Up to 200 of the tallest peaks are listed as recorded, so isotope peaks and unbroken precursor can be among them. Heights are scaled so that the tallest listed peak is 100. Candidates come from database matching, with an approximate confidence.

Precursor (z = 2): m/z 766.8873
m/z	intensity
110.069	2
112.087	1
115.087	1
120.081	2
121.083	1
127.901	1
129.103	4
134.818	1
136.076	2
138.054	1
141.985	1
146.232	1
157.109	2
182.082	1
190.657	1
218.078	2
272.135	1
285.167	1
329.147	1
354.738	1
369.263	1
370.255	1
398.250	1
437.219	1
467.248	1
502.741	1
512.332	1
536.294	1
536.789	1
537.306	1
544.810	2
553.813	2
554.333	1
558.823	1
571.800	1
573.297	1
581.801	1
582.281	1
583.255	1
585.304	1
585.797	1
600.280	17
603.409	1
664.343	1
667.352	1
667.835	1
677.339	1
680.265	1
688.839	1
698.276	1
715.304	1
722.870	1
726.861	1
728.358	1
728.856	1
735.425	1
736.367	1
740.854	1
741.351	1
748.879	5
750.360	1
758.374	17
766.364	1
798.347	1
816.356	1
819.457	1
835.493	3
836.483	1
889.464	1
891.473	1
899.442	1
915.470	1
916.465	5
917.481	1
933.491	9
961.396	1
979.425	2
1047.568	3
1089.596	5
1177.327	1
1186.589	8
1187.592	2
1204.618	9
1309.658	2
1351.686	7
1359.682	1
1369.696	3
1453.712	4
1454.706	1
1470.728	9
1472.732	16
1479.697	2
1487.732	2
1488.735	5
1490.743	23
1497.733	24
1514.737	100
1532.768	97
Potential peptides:
- RQLRYTDRDFY: 99%
Bonds covered: 10 of 10 | Taxon: Homo sapiens | Order not fixed by the main ion series: none
Peaks accounted for:
1532.77 precursor
758.37 precursor-NH3 2+
600.28 y4
1204.62 b9
933.49 b7
1351.69 b10
1089.60 b8
916.47 b7-NH3
136.08 imm. Y
120.08 imm. F
979.43 y7
667.84 b10-NH3 2+
698.28 y5-NH3
467.25 b7 2+
536.79 b8-NH3 2+
536.29 b8-H2O 2+
182.08 y1
688.84 y10 2+
583.26 y4-NH3
285.17 b2
816.36 y6
915.47 b7-H2O
715.30 y5
798.35 y6-H2O
112.09 imm. R-NH3
961.40 y7-H2O
398.25 b3
370.26 a3
329.15 y2
121.08 imm. F isotope

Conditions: Species: Homo sapiens. Conditions of this sample: extract: MHC class I immunoprecipitated peptides. Take into account that no protease digestion was applied to these peptides. Spectra from orbitrap.